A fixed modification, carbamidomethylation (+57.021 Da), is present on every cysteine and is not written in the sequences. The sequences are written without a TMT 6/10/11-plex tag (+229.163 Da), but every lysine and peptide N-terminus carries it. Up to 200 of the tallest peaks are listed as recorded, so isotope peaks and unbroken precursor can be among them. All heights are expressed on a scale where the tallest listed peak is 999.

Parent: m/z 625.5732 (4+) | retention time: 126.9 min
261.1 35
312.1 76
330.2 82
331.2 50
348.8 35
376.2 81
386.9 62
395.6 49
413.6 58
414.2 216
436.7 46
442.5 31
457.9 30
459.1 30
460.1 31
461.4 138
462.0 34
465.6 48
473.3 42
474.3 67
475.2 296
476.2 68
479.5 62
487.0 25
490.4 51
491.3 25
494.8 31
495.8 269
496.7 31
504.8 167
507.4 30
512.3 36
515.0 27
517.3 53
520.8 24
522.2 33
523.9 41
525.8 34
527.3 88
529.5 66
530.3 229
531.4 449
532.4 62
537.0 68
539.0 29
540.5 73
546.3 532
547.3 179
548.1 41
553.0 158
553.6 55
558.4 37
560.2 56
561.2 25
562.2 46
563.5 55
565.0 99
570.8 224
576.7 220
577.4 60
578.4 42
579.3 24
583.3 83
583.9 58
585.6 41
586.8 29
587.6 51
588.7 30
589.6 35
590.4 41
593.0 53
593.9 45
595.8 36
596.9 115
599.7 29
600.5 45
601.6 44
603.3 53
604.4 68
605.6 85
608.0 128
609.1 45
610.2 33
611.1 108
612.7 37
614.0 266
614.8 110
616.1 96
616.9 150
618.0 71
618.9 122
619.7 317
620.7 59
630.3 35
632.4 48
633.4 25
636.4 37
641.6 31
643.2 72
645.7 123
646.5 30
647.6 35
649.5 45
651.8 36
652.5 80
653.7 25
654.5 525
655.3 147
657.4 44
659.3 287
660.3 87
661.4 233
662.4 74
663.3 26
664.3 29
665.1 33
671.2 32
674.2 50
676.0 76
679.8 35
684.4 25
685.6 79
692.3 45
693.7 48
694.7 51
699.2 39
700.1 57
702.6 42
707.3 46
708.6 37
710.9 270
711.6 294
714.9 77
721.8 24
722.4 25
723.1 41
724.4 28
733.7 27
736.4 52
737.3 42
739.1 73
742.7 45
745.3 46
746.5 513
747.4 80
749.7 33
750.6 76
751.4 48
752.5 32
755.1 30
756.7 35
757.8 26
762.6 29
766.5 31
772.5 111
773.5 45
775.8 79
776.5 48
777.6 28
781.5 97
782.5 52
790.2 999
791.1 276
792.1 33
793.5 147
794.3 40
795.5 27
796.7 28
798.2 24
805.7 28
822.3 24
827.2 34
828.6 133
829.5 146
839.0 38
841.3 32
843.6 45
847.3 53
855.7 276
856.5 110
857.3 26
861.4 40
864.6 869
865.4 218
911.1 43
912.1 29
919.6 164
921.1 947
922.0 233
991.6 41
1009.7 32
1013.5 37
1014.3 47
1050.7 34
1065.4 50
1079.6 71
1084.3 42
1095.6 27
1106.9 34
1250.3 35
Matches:
- AASAMEMSAIAAHNAALLAYHR [99%]
PTMs: only the fixed ones
Molecular formula: C105[13C]4H176N31[15N]O31S2
Theoretical neutral mass: 2498.2725 Da
Mass error: -3.5 ppm
Intensity explained: 38%
Bond coverage: 13 of 21
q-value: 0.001
Protein: Prenylcysteine oxidase 1 (PCYOX1, Q9UHG3)
Species: Homo sapiens
Measured neutral mass: 2498.264 Da
Peptide ends: one end was not made by the enzyme
Order not fixed by the main ion series: A1-A4, E6-M7, H13-N14, Y20-R22
Ion assignments: y3 475.2, y4 546.3, y5 659.3, y5²⁺ 330.2, y6 772.5, y10²⁺ 583.3, y11²⁺ 618.9, y12²⁺ 654.5, y13²⁺ 710.9, y14²⁺ 746.5, y15²⁺ 790.2, b4 530.3, b5 661.4, b7²⁺ 461.4, b14²⁺ 793.5, b16²⁺ 864.6, b17²⁺ 921.1, y16²⁺ or b16-H2O²⁺ 855.7, y3 iso1 476.2, y4 iso1 547.3, y5 iso1 660.3, b5 iso1 662.4, y6 iso1 773.5

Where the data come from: This sample is of Homo sapiens origin. enzyme=trypsin. Instrument and fragmentation method: Orbitrap Fusion, CID. MS2 resolution: low (0.5 m/z tolerance).